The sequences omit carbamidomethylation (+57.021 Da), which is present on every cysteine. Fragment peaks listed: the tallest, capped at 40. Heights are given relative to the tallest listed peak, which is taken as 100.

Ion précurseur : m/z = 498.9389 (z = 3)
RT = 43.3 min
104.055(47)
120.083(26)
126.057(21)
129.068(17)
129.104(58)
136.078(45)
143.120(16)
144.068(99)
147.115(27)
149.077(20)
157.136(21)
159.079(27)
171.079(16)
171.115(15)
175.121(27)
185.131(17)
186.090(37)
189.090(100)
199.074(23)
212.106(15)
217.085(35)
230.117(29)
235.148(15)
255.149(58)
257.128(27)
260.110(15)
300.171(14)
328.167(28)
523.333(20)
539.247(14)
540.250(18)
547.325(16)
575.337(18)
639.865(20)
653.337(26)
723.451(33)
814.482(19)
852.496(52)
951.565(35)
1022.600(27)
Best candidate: DTGGAAAVESLTFKK
Reliability: 99%
Elemental formula: C65H107N17O23
Explained intensity: 45%
Bond coverage: 8 of 14
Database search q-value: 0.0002
Measured neutral mass: 1493.795 Da
Order not fixed by the main ion series: D1-T2, G3-A5, S10-L11, T12-K14
Peak assignments: y1 (147.12), y4 (523.33), y6 (723.45), y7 (852.50), y8 (951.57), y9 (1022.60), y10 2+ (547.33), y13 2+ (639.87), b2 (217.09), y1-H2O (129.10), b2-H2O (199.07), a2 (189.09), GGA internal (186.09), GGAA internal (257.13), immonium F (120.08)

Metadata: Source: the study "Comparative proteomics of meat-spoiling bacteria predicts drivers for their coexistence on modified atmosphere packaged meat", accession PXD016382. Conditions of this sample: material: bacterial cells; medium: meat simulation medium; time: exponential growth phase. Proteolytic enzyme: trypsin. Precursors were fragmented using HCD; instrument: Q Exactive HF-X.